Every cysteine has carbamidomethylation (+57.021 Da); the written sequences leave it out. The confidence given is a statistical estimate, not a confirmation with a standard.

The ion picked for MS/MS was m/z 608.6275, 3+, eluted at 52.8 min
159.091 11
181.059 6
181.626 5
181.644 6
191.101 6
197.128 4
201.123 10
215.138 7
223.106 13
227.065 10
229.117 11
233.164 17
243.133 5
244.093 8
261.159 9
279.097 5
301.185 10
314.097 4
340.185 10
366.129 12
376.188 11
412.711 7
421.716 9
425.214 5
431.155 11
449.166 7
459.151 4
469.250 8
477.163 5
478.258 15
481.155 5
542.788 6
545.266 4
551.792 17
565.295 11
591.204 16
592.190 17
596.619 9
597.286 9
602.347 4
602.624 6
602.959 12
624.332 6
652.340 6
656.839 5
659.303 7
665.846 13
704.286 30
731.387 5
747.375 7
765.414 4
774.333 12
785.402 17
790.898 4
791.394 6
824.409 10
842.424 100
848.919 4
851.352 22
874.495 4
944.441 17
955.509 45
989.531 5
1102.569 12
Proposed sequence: QDSYDLFLGGFRPHTA
Confidence: very high
Close rivals: none close
Modified residues: none
Molecular formula: C83H118N22O25
Monoisotopic mass: 1822.8638 Da
Matched intensity: 71%
Bonds covered: 9 of 15
Source protein: Phosphatidylinositol-3-phosphatase SAC1 (SAC1, P32368)
Protein's organism: Saccharomyces cerevisiae
Specificity: one end was not made by the enzyme
Stretches of unproven order: Q1-D2, D5-L6, G10-R12, P13-H14, T15-A16
Marked peaks:
191.101,y2
201.123,DL-CO internal
227.065,b2-NH3
229.117,DL internal
233.164,LF-CO internal
244.093,b2
261.159,LF internal
279.097,YD internal
314.097,b3-NH3
366.129,DSY internal
376.188,DLF internal
412.711,y8-H2O++
421.716,y8++
425.214,y4
469.250,y9-H2O++
477.163,b4-NH3
478.258,y9++
481.155,DSYD internal
542.788,y10-H2O++
551.792,y10++
591.204,b5-H2O
592.190,b5-NH3
602.624,prec-H2O+++
602.959,prec-H2O+++ M+1
656.839,y12-H2O++
665.846,y12++
704.286,b6-H2O
747.375,y13++
785.402,y7
790.898,y14++
791.394,y14++ M+1
824.409,y8-H2O
842.424,y8
851.352,b7-H2O
955.509,y9
1102.569,y10

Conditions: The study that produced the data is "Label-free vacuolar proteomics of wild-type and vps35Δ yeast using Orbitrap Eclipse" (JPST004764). Taxonomy: Saccharomyces cerevisiae. Sample details: strain: BY4741; material: isolated vacuoles; genotype: wild type; time: stationary phase. Digestion of the proteins employed trypsin. The spectra come from Orbitrap Eclipse, and fragmentation was by HCD.